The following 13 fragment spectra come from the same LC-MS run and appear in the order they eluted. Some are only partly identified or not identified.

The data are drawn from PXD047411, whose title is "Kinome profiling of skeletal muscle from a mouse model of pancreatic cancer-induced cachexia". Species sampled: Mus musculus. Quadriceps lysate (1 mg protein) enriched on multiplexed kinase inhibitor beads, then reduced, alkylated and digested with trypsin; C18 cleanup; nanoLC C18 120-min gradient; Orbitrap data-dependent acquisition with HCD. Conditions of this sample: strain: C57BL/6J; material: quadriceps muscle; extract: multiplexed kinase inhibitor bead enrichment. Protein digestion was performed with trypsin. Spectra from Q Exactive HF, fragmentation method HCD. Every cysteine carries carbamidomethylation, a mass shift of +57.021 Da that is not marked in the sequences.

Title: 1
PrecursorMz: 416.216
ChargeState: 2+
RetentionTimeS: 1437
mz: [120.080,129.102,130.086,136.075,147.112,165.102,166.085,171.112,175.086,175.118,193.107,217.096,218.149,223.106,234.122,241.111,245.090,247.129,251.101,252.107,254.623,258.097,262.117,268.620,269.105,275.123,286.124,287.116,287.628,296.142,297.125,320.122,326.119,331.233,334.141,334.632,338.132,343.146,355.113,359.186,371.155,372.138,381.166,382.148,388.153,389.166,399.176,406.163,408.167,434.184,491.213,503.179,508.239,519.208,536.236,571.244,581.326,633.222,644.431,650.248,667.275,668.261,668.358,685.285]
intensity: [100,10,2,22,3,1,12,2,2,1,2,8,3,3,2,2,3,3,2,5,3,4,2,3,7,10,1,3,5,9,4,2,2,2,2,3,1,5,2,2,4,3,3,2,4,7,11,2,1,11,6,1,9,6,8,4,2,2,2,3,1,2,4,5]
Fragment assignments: 147.11 y_1 +K | 218.15 y_2 +A | 331.23 y_3 +L | 581.33 y_5 +SY | 668.36 y_6 +S | 251.10 b_2 +YS | 338.13 b_3 +S | 129.10 y_1-H2O | 130.09 y_1-NH3 | 320.12 b_3-H2O | 223.11 a_2 | 136.08 immonium Y
Putative peptide: YSSYLAK
Estimated confidence: 90%
Other possibilities: -
Elemental formula: C39H58N8O12; Share of listed intensity explained: 16%; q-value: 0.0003

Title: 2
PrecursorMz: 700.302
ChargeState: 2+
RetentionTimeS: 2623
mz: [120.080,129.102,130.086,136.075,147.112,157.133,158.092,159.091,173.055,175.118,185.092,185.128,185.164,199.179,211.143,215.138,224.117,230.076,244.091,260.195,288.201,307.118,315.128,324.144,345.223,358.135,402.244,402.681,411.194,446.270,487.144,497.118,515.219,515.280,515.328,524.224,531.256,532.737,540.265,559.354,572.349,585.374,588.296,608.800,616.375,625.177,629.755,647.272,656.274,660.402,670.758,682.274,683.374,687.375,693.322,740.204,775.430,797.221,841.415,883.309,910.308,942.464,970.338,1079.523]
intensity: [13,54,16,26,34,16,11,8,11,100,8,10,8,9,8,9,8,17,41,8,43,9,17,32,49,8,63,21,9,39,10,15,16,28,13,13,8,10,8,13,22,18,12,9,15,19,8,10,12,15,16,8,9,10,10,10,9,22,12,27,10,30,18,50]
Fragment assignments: 175.12 y_1 +R | 288.20 y_2 +L | 345.22 y_3 +G | 446.27 y_4 +T | 559.35 y_5 +I | 660.40 y_6 +T | 775.43 y_7 +D | 230.08 b_2 +ND | 358.14 b_3 +Q | 497.12 b_4 +D(al) | 625.18 b_5 +Q | 740.20 b_6 +D | 158.09 y_1-NH3
Putative peptide: NDQDQDTITGLR and an aluminium ion in place of three protons (+23.958 Da), position not fixed by the fragments
Estimated confidence: 90%
Other possibilities: -

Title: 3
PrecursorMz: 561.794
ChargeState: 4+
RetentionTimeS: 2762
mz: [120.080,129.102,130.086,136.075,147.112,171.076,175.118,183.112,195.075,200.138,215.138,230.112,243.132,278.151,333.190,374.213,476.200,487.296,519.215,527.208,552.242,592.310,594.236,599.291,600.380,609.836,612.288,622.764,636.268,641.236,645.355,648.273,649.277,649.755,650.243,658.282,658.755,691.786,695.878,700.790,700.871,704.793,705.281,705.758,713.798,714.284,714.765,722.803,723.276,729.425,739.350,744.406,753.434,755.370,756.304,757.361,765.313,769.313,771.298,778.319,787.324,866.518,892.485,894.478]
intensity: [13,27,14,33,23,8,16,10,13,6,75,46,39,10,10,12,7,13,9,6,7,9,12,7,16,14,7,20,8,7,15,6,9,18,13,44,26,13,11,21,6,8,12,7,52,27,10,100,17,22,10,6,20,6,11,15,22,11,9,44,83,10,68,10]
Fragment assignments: 175.12 y_1 +R | 753.43 y_6 | 866.52 y_7 +I | 609.84 y_11^2 | 645.36 y_12^2 +A | 695.88 y_13^2 +T | 744.41 y_14^2 +P | 599.29 b_6 | 757.36 b_8 +SA | 739.35 b_8-H2O | 612.29 b_14-H2O^2 | 120.08 immonium F
Putative peptide: SGFAHVSAPTAGGTHITQVHIR
Estimated confidence: 90%
Other possibilities: -
Elemental formula: C98H154N32O29; Share of listed intensity explained: 11%; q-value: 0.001

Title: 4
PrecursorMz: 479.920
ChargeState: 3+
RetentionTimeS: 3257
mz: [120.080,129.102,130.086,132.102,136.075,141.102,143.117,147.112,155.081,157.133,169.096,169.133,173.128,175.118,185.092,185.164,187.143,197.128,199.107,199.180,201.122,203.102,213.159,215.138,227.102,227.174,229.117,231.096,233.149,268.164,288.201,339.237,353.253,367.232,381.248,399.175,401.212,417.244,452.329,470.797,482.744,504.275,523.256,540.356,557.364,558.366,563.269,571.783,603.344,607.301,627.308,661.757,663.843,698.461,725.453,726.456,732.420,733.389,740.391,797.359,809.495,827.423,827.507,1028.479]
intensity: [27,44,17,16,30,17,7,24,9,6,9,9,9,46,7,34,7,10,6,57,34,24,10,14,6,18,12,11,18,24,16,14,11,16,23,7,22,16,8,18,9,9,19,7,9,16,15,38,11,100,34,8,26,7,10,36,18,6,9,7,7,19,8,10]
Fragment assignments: 175.12 y_1 +R | 401.21 y_3 +PE | 627.31 y_5 +PE | 740.39 y_6 +L | 827.42 y_7 +S | 482.74 y_8^2 +H | 213.16 b_2 +LV | 185.16 a_2 | 120.08 immonium F
Putative peptide: LVNFHSLPEPER
Estimated confidence: 99%
Other possibilities: -
Elemental formula: C65H100N18O19; Share of listed intensity explained: 18%; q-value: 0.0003

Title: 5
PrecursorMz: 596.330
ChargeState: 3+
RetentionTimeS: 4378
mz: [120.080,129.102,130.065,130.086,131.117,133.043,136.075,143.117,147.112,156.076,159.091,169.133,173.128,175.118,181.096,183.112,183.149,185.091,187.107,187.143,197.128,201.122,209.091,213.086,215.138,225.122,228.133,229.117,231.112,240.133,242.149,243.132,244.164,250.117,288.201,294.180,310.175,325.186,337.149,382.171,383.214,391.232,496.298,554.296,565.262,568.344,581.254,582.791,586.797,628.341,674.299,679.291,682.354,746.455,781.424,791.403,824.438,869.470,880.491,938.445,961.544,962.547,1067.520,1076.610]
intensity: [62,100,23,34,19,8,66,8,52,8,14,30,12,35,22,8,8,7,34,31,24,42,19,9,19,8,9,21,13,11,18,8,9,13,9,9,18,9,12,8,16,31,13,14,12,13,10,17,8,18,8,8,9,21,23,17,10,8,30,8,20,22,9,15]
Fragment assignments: 147.11 y_1 +K | 294.18 y_2 +F | 391.23 y_3 +P | 554.30 y_4 +Y | 682.35 y_5 +Q | 781.42 y_6 +V | 880.49 y_7 +V | 1076.61 y_9 +PV | 129.10 y_1-H2O | 130.09 y_1-NH3 | 250.12 b_3-H2O | 565.26 b_6-H2O | 240.13 a_3 | 120.08 immonium F | 136.08 immonium Y
Putative peptide: ST(-h2o)PLDSKPVVVQYPFK
Estimated confidence: 40%
Other possibilities: S(-h2o)TPLDSKPVVVQYPFK [30%]; STPLD(-h2o)SKPVVVQYPFK [15%]; STPLDS(-h2o)KPVVVQYPFK [5%]
Same sequence; the site is what is uncertain.

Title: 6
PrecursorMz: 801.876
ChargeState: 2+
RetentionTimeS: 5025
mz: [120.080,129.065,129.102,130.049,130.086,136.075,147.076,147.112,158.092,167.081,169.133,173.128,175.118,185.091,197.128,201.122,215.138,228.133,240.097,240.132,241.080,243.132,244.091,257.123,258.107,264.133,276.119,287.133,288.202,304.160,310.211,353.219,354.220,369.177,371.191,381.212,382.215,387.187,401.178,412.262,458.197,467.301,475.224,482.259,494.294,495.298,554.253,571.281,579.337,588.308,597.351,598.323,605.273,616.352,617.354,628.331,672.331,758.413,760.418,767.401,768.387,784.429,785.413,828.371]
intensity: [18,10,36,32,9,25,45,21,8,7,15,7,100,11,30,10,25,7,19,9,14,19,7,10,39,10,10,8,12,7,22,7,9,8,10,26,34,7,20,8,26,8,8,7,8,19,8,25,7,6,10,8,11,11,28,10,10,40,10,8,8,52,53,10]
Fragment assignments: 147.08 y_1 +Q | 276.12 y_2 +E | 243.13 b_2 +LE | 371.19 b_3 +Q | 598.32 b_5 +QV | 828.37 b_7 +DD | 129.07 y_1-H2O | 130.05 y_1-NH3 | 258.11 y_2-H2O | 215.14 a_2
Putative peptide: LEQQVDDLEGSLEQ
Estimated confidence: 85%
Other possibilities: -
Elemental formula: C66H107N17O29; Share of listed intensity explained: 19%; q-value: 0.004

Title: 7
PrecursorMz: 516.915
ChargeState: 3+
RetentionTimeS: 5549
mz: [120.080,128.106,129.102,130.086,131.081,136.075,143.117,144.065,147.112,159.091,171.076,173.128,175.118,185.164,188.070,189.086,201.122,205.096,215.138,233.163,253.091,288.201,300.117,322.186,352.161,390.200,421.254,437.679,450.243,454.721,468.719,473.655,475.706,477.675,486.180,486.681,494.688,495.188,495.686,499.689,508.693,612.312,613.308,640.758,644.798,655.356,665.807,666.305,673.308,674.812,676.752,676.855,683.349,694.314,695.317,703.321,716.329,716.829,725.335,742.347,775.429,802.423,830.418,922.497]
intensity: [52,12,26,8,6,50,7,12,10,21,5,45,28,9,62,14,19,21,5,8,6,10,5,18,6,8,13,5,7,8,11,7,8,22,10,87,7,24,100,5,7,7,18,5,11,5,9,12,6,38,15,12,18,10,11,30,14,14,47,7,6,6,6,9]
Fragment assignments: 175.12 y_1 +R | 322.19 y_2 +F | 450.24 y_3 +Q | 613.31 y_4 +Y | 742.35 y_5 +E | 674.81 y_11^2 | 725.34 y_12^2 +T | 201.12 b_2 +VT | 665.81 y_11-H2O^2 | 666.31 y_11-NH3^2 | 716.33 y_12-H2O^2 | 173.13 a_2 | 120.08 immonium F | 136.08 immonium Y | 716.83 y_12-H2O^2 isotope
Putative peptide: VTGLVEGLEYQFR, carrying a calcium ion in place of two protons (+37.947 Da) at an undetermined site
Estimated confidence: 90%
Other possibilities: -

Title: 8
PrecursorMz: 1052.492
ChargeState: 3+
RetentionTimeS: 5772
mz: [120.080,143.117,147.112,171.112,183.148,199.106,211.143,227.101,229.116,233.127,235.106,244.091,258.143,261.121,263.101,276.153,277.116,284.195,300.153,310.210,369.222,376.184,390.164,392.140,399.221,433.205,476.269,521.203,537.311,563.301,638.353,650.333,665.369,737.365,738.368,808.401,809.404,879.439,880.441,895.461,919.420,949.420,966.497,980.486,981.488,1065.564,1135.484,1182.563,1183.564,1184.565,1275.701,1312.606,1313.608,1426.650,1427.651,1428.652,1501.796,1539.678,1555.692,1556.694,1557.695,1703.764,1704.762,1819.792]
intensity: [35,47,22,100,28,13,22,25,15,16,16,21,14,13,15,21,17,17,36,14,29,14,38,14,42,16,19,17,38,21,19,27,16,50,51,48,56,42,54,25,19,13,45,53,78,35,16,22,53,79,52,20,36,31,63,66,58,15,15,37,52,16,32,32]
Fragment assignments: no ion series assigned
Putative peptide: unidentified

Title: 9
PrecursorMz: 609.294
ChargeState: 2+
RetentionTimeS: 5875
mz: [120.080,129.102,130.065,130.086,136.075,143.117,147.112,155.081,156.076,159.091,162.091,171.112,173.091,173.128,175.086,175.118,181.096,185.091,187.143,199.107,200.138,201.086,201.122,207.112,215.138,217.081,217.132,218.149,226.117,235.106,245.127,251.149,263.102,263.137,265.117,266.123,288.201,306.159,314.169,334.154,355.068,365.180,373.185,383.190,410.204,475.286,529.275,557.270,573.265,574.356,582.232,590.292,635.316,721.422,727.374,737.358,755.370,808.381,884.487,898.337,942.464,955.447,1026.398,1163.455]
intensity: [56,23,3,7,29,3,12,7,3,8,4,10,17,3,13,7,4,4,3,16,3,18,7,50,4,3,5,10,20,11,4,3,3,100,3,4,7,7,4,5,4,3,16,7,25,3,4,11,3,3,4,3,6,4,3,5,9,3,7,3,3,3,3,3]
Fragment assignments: 263.14 y_2 +PF | 410.20 y_3 +F | 635.32 y_5 +PQ | 201.09 b_2 +AE | 808.38 b_8 | 955.45 b_9 +F | 245.13 y_2-H2O | 173.09 a_2 | 373.19 internal PQF | 383.19 internal PTPS | 557.27 internal PSPQF | 120.08 immonium F
Putative peptide: AEPTPSPQFPF
Estimated confidence: 55%
Other possibilities: -

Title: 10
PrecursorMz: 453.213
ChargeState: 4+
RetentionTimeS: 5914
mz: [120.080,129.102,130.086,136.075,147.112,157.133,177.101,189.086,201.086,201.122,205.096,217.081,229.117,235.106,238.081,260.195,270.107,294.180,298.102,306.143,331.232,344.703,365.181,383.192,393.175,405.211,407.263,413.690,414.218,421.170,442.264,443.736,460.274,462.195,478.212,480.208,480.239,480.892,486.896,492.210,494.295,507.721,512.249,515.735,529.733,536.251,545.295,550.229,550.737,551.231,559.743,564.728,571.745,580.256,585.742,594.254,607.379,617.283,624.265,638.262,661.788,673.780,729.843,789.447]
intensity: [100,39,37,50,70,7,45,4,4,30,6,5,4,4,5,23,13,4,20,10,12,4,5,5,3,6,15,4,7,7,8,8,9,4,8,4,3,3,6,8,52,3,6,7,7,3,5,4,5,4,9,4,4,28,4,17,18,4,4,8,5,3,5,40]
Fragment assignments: 147.11 y_1 +K | 260.20 y_2 +I | 331.23 y_3 +A | 460.27 y_4 +E | 617.28 y_10^2 | 729.84 y_12^2 +PQ | 205.10 b_2 +GF | 129.10 y_1-H2O | 130.09 y_1-NH3 | 442.26 y_4-H2O | 177.10 a_2 | 201.09 internal EA | 120.08 immonium F | 136.08 immonium Y
Putative peptide: GFFPQTITQEYEAIK with a calcium ion in place of two protons (+37.947 Da) (unlocalised)
Estimated confidence: 90%
Other possibilities: -

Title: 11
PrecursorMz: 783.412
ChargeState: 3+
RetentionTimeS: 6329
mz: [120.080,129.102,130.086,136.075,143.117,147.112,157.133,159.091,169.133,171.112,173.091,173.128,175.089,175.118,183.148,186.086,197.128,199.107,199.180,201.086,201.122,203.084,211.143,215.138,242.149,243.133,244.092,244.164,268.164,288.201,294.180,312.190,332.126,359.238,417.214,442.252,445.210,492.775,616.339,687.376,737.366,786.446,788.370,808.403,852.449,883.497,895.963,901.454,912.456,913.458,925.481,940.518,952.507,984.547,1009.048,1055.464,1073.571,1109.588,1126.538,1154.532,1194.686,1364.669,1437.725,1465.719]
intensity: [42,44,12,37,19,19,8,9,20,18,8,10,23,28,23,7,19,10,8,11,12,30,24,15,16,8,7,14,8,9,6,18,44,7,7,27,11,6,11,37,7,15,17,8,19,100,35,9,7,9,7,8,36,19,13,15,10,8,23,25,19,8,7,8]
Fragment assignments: 175.12 y_1 +R | 288.20 y_2 +L | 359.24 y_3 +A | 616.34 y_5 +QE | 687.38 y_6 +A | 786.45 y_7 +V | 883.50 y_8 +P | 442.25 y_8^2 | 984.55 y_9 +T | 492.78 y_9^2 | 1194.69 y_11 +PL | 852.45 y_16^2 | 895.96 y_17^2 +S | 952.51 y_18^2 +L | 1009.05 y_19^2 +I | 1073.57 y_20^2 +E | 203.08 b_2 +MA | 332.13 b_3 +E | 445.21 b_4 +I | 1055.46 b_10 | 1154.53 b_11 +V | 1364.67 b_13 +PL | 1465.72 b_14 +T | 175.09 a_2 | 417.21 a_4 | 1126.54 a_11 | 1437.73 a_14 | 143.12 internal VA-CO | 169.13 internal VP-CO | 171.11 internal VA | 173.09 internal AE-CO | 173.13 internal LS-CO | 183.15 internal PL-CO | 197.13 internal VP | 199.11 internal TP | 201.09 internal AE | 201.12 internal LS | 211.14 internal PL | 215.14 internal LT | 243.13 internal EI | 268.16 internal PVA | 294.18 internal PLT-H2O | 312.19 internal PLT
Putative peptide: MAEILSGTETVPLTPVAQEALR and a sodium ion in place of a proton (+21.982 Da), position not fixed by the fragments
Estimated confidence: 90%
Other possibilities: -

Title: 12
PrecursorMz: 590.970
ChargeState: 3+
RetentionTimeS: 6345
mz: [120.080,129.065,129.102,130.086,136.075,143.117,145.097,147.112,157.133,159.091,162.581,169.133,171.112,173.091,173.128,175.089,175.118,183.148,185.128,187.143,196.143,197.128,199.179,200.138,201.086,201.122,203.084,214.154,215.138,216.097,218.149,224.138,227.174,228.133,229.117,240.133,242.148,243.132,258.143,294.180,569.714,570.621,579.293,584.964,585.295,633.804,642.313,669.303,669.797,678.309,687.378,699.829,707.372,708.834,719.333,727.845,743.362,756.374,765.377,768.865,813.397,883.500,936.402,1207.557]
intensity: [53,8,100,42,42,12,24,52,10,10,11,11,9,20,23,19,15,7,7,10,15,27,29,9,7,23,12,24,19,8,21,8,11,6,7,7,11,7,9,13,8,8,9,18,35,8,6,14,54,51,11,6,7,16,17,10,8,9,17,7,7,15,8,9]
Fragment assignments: 147.11 y_1 +K | 218.15 y_2 +A | 708.83 y_12^2 | 765.38 y_13^2 +I | 242.15 b_2 +QL | 129.10 y_1-H2O | 130.09 y_1-NH3 | 200.14 y_2-H2O | 201.12 y_2-NH3 | 699.83 y_12-H2O^2 | 756.37 y_13-H2O^2 | 813.40 y_14-NH3^2 | 224.14 b_2-H2O | 687.38 b_6-NH3 | 214.15 a_2 | 584.96 precursor-H2O^3 | 585.30 precursor-NH3^3 | 120.08 immonium F
Putative peptide: QLITFTQELQDVVAK plus a potassium ion in place of a proton (+37.956 Da), site not determined
Estimated confidence: 40%
Other possibilities: -

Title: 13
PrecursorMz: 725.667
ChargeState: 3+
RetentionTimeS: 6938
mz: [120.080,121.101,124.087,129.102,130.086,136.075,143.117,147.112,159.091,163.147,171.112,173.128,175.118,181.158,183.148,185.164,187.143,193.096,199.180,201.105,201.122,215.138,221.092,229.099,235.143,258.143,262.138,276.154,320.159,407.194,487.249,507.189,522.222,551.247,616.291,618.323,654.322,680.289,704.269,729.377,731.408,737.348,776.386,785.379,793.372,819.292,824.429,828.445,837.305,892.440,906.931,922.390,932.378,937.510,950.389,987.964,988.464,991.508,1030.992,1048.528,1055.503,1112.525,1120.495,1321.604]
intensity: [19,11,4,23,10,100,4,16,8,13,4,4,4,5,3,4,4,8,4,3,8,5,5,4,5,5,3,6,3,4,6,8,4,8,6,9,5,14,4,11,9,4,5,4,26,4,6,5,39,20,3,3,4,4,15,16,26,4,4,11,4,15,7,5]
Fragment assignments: 147.11 y_1 +K | 276.15 y_2 +E | 551.25 y_4 +M(ox)Q | 680.29 y_5 +E | 793.37 y_6 +L | 892.44 y_7 +V | 1055.50 y_8 +Y | 1112.53 y_9 +G | 229.10 b_2 +PM | 507.19 b_4 +YD | 837.31 b_8 | 950.39 b_9 +I | 1120.50 b_11 +IG | 129.10 y_1-H2O | 130.09 y_1-NH3 | 258.14 y_2-H2O | 487.25 y_4-CH4SO | 616.29 y_5-CH4SO | 729.38 y_6-CH4SO | 828.45 y_7-CH4SO | 991.51 y_8-CH4SO | 1048.53 y_9-CH4SO | 704.27 b_7-H2O | 819.29 b_8-H2O | 932.38 b_9-H2O | 201.11 a_2 | 922.39 a_9 | 143.12 internal IG-CO | 171.11 internal IG | 193.10 internal GY-CO | 221.09 internal GY | 320.16 internal GYV | 136.08 immonium Y
Putative peptide: PMYDGGTDIIGYVLEM(ox)QEK
Estimated confidence: 99%
Other possibilities: -
Elemental formula: C95H147N21O33S2; Share of listed intensity explained: 66%; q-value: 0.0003